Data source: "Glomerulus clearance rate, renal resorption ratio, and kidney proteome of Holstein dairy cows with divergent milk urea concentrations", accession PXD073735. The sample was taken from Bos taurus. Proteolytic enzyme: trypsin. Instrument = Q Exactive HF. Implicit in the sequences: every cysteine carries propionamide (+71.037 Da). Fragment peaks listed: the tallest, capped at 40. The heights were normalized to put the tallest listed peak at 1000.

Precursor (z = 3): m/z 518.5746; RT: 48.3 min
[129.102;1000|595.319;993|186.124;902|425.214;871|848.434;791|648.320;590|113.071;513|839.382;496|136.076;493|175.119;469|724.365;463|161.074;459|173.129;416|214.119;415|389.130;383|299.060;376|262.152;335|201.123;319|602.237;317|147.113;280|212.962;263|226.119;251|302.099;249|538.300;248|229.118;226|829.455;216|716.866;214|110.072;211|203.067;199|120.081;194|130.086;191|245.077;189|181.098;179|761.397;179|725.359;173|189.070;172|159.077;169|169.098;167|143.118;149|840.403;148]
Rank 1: NVSDADIDEGLYSR [near certain]
Modifications: none
Monoisotopic mass: 1552.7005 Da
Cleavages seen: 9 of 13
Organism: Bos taurus
Observed mass: 1552.702 Da
Residues the ladder does not order: N1-V2, S3-D6
Matched peaks:
[129.102;1000 [unknown]|595.319;993 [y5]|186.124;902 [a2]|425.214;871 [y3]|848.434;791 [unknown]|648.320;590 [unknown]|113.071;513 [unknown]|839.382;496 [y7]|136.076;493 [immonium Y]|175.119;469 [y1]|724.365;463 [y6]|161.074;459 [unknown]|173.129;416 [unknown]|214.119;415 [b2]|389.130;383 [int. SDAD]|299.060;376 [unknown]|262.152;335 [y2]|201.123;319 [int. DI-CO]|602.237;317 [b6]|147.113;280 [unknown]|212.962;263 [unknown]|226.119;251 [unknown]|302.099;249 [int. DAD]|538.300;248 [y4]|229.118;226 [int. DI]|829.455;216 [unknown]|716.866;214 [unknown]|110.072;211 [unknown]|203.067;199 [int. SD]|120.081;194 [unknown]|130.086;191 [unknown]|245.077;189 [int. DE]|181.098;179 [unknown]|761.397;179 [unknown]|725.359;173 [unknown]|189.070;172 [unknown]|159.077;169 [unknown]|169.098;167 [unknown]|143.118;149 [unknown]|840.403;148 [unknown]]